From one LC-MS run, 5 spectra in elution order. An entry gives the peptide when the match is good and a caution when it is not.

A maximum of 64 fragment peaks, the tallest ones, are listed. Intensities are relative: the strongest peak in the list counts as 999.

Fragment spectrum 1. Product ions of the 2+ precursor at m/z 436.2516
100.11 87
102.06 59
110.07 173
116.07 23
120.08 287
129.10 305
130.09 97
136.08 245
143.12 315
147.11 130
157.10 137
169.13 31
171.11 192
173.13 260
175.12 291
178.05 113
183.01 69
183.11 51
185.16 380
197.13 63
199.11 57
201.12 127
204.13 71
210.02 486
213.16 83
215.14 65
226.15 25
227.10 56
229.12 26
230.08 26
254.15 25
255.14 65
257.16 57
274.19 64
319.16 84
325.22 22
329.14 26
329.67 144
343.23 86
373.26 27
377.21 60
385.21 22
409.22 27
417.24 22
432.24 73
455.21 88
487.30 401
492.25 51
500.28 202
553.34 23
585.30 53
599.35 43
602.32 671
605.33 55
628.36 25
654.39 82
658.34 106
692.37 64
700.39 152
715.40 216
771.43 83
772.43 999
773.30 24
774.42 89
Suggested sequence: VGIDNVVR
Match probability: 0.99
Formula: C37H66N12O12; Precursor mass error: -4.2 ppm
Fragment assignments: 175.12 y1, 274.19 y2, 373.26 y3, 487.30 y4, 602.32 y5, 715.40 y6, 772.43 y7, 157.10 b2, 385.21 b4, 257.16 y2-NH3, 585.30 y5-NH3, 129.10 a2, 329.14 int DNV

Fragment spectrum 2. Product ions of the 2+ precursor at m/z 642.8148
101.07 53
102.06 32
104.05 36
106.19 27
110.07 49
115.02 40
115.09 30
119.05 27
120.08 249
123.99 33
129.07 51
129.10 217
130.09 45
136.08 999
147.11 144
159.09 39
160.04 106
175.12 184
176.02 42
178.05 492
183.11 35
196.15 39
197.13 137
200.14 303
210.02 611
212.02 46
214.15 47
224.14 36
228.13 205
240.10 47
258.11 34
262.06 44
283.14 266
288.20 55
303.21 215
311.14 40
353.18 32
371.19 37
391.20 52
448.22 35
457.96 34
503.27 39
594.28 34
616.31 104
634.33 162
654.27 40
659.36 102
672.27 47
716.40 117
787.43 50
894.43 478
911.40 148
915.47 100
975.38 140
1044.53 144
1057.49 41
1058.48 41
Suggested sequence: unknown

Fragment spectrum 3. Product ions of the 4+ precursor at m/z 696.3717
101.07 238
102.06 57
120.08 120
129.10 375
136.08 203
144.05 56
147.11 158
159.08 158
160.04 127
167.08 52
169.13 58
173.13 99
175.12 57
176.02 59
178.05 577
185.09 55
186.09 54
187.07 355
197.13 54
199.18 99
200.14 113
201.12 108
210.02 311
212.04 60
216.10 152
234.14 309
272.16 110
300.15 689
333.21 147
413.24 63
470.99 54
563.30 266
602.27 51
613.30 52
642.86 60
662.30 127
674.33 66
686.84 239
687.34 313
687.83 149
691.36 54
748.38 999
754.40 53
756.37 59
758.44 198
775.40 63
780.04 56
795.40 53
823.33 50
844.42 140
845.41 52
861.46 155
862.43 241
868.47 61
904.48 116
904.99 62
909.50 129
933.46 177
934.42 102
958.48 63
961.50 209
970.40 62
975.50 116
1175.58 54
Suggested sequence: DALLGSKPNKPSLPSSSQNLGQTEVSK
Match probability: 0.90
Formula: C118H200N34O43; Precursor mass error: +2.5 ppm; Source protein: Myomesin-1 (MYOM1, P52179); Protein's organism: Homo sapiens
Fragment assignments: 147.11 y1, 234.14 y2, 333.21 y3, 563.30 y5, 691.36 y6, 748.38 y7, 861.46 y8, 975.50 y9, 187.07 b2, 300.15 b3, 413.24 b4, 904.48 b18 2+, 961.50 b19 2+, 129.10 y1-H2O, 674.33 y6-NH3, 958.48 y9-NH3, 159.08 a2, 272.16 a3, 167.08 int PS-H2O, 173.13 int SL-CO, 185.09 int PS, 186.09 int GQ, 201.12 int SL, 216.10 int SQ, 101.07 imm. Q, 102.06 imm. E

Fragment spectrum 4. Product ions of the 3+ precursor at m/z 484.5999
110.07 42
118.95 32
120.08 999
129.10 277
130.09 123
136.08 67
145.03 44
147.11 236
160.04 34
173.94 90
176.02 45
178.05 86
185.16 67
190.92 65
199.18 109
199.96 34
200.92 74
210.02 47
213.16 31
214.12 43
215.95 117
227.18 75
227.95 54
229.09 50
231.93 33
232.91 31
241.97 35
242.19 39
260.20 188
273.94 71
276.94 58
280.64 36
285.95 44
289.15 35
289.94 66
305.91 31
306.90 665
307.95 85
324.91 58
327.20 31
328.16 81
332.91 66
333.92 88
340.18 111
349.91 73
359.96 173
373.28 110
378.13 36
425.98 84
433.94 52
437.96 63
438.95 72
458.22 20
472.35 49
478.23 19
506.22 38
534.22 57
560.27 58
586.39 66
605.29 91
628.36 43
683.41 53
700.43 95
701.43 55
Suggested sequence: KERESSFSQILK
Match probability: 0.60
Fragment assignments: 147.11 y1, 260.20 y2, 373.28 y3, 129.10 y1-H2O, 130.09 y1-NH3, 242.19 y2-H2O, 120.08 imm. F

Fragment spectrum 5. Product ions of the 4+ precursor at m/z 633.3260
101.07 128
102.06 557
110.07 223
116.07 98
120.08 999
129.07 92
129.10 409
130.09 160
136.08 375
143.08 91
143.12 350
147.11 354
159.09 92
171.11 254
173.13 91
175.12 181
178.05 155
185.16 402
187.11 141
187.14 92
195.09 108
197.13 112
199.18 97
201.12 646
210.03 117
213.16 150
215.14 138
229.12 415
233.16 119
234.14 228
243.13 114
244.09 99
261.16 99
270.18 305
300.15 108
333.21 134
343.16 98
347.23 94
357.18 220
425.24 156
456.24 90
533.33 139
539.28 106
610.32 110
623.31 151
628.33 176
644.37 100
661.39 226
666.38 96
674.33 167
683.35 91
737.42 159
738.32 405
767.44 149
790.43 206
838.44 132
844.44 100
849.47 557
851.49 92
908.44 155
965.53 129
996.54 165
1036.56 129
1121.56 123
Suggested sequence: LGADVTAVEFLGHVGGVGIDM[+15.9949]EISK
Match probability: 0.90
Formula: C111H180N28O37S; Precursor mass error: -1.4 ppm; Source protein: Dihydrolipoyl dehydrogenase, mitochondrial (DLD, P09622); Protein's organism: Homo sapiens
Fragment assignments: 147.11 y1, 234.14 y2, 347.23 y3, 623.31 y5, 738.32 y6, 908.44 y8, 171.11 b2, 357.18 b4, 456.24 b5, 628.33 b7, 129.10 y1-H2O, 130.09 y1-NH3, 674.33 y6-CH4SO, 844.44 y8-CH4SO, 539.28 b6-H2O, 610.32 b7-H2O, 838.44 b9-H2O, 143.12 a2, 244.09 int GAD, 270.18 int VGI, 300.15 int AVE, 343.16 int GADV, 102.06 imm. E, 110.07 imm. H, 120.08 imm. F

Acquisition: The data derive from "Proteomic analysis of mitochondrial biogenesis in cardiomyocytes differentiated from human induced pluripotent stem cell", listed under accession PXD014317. Species listed for the study: Homo sapiens and Mus musculus. The study asks which mitochondrial pathways and regulators change during differentiation and maturation of cardiomyocytes derived from human induced pluripotent stem cells. Mitochondria-enriched protein extracts from cardiomyocytes made from cardiac-fibroblast- or dermal-fibroblast-derived iPSC lines were profiled at several differentiation days (about 12 to 115), and neonatal and adult mouse hearts were profiled for comparison. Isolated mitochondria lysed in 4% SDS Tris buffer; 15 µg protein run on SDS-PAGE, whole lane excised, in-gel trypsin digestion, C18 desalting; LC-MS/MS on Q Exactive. Sample details: material: iPSC-derived cardiomyocytes; time: day 105 of differentiation; extract: mitochondria-enriched protein extract. The protein sample was treated with trypsin for digestion. Instrument: Q Exactive.